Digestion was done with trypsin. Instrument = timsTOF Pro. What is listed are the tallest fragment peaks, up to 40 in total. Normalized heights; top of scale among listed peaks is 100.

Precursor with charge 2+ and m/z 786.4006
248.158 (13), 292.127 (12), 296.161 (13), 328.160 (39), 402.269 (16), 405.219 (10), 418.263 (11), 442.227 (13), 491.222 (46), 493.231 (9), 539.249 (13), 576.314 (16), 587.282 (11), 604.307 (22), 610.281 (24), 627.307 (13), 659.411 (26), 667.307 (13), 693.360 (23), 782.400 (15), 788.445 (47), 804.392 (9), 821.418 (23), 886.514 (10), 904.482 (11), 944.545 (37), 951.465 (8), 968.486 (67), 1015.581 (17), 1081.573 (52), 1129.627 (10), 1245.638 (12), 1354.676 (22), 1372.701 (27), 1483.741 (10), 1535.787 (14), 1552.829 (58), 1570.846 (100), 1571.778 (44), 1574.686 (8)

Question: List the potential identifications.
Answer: AQQYIFQM[Oxidation]QGLTK (confidence 0.99)

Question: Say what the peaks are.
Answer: {"y8+": 968.486, "y9+": 1081.573, "b4+": 491.222, "precursor+": 1571.778, "b3+": 328.160, "y11+": 1372.701, "y6+": 693.360, "y7+": 821.418, "y11-H2O+": 1354.676, "b5+": 604.307, "a5+": 576.314, "y2+": 248.158, "int. QY": 292.127, "b5-NH3+": 587.282, "y4+": 418.263, "y8-CH4SO+": 904.482, "y12-NH3+": 1483.741, "y7-NH3+": 804.392, "y8-NH3+": 951.465}
Likely interfering peptide: QIAENAGVEGSIVVGK/2 at m/z 785.93, with y4+ 402.269, b4+ 442.227, b6+ 627.307, y7+ 659.411, y8+ 788.445, y10+ 944.545, y11+ 1015.581